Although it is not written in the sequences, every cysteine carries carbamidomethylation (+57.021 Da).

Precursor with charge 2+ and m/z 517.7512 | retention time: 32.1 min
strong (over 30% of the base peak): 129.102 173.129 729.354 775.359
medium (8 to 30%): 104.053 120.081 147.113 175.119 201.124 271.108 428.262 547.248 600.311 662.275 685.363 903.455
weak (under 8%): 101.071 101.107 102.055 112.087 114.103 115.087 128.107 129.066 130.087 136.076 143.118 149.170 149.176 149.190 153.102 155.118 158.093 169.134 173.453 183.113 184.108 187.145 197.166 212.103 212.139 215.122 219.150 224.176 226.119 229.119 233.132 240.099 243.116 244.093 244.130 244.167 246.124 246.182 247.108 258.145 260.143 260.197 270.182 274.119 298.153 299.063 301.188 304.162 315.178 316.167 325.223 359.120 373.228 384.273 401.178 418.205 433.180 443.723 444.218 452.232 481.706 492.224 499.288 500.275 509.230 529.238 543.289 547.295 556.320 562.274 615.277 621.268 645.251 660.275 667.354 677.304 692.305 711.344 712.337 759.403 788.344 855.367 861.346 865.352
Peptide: MKLDENER
Confidence in the match: 99%
Elemental formula: C41H71N13O16S; Calculated mass: 1033.4862 Da; Precursor error: +1.5 ppm; Share of listed intensity explained: 27%; Bonds covered: 7 of 7; Protein match: V-type ATP synthase subunit D (atpD, Q8RI80); Position in protein: 187-194; Precursor neutral mass: 1033.488 Da; Stretches of unproven order: none
Ion assignments: [(101.107, "Imm-K"), (102.055, "Imm-E"), (104.053, "Imm-M"), (112.087, "Imm-R-NH3"), (158.093, "y1-NH3"), (175.119, "y1"), (243.116, "b2-NH3"), (260.143, "b2"), (304.162, "y2"), (359.120, "internal DEN"), (373.228, "b3"), (401.178, "y3-NH3"), (418.205, "y3"), (443.723, "y7-NH3++"), (452.232, "y7++"), (529.238, "y4-H2O"), (547.248, "y4"), (645.251, "y5-NH3"), (662.275, "y5"), (775.359, "y6"), (903.455, "y7")]

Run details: The sample derives from Fusobacterium nucleatum subsp. nucleatum ATCC 23726. Sample details: strain: ATCC 23726; material: cells; genome: NZ_CP028109.1. The protein sample was treated with trypsin for digestion. Instrument used: Orbitrap Fusion. Fragmentation used: HCD.